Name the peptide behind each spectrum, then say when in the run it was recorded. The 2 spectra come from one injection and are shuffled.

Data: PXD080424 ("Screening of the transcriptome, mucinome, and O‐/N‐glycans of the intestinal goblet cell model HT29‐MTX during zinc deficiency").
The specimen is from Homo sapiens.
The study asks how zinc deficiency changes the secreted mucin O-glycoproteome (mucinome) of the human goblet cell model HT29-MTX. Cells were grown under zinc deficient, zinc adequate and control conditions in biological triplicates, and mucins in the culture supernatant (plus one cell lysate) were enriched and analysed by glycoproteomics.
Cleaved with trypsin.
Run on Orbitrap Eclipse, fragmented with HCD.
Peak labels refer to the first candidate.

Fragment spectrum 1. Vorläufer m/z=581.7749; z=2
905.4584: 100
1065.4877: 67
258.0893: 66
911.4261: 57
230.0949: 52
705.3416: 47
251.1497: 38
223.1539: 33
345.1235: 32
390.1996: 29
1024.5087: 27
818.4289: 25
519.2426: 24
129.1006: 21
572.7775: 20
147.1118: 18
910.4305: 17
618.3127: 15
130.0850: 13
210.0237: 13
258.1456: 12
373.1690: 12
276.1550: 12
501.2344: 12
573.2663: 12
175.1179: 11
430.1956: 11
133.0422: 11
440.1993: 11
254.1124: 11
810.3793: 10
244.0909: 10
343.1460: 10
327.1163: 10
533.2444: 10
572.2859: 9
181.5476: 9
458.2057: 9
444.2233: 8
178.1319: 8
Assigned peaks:
147.1118: y1 +K
276.1550: y2 +E
390.1996: y3 +N
519.2426: y4 +E
618.3127: y5 +V
705.3416: y6 +S
818.4289: y7 +L
905.4584: y8 +S
1065.4877: y9 +C[+57.0215]
533.2444: y9^2
258.0893: b2 +PC[+57.0215]
345.1235: b3 +S
458.2057: b4 +L
129.1006: y1-18
130.0850: y1-17
258.1456: y2-18
373.1690: y3-17
501.2344: y4-18
444.2233: y8-18^2
327.1163: b3-18
440.1993: b4-18
230.0949: a2
572.7775: precursor-18^2
573.2663: precursor-17^2
244.0909: int EN
430.1956: int SVEN
133.0422: C(cam) immonium
Candidates, best first:
* PC[+57.0215]SLSVENEK: 0.99
Elution time: 29.4 minutes

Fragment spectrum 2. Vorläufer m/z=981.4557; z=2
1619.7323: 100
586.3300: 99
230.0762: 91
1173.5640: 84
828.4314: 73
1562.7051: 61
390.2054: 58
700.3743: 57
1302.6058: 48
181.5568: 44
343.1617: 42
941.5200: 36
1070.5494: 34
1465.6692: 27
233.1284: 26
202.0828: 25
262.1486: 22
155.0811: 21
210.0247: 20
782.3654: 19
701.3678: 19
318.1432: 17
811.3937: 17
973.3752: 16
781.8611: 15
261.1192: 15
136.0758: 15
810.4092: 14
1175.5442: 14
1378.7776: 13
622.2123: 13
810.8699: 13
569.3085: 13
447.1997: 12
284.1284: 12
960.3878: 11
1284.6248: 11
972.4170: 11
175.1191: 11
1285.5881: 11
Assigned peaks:
175.1191: y1 +R
262.1486: y2 +S
390.2054: y4 +GA
586.3300: y6 +PV
700.3743: y7 +N
828.4314: y8 +Q
941.5200: y9 +I
1070.5494: y10 +E
1173.5640: y11 +C
1302.6058: y12 +E
1465.6692: y13 +Y
1562.7051: y14 +P
781.8611: y14^2
1619.7323: y15 +G
230.0762: b2 +ND
343.1617: b3 +I
569.3085: y6-17
810.4092: y8-18
811.3937: y8-17
1284.6248: y12-18
1285.5881: y12-17
202.0828: a2
155.0811: int GP
318.1432: int GPY
622.2123: int PYECE
136.0758: Y immonium
782.3654: y14^2 M+1
Candidates, best first:
* NDIGPYECEIQNPVGASR: 0.99
Elution time: 56.3 minutes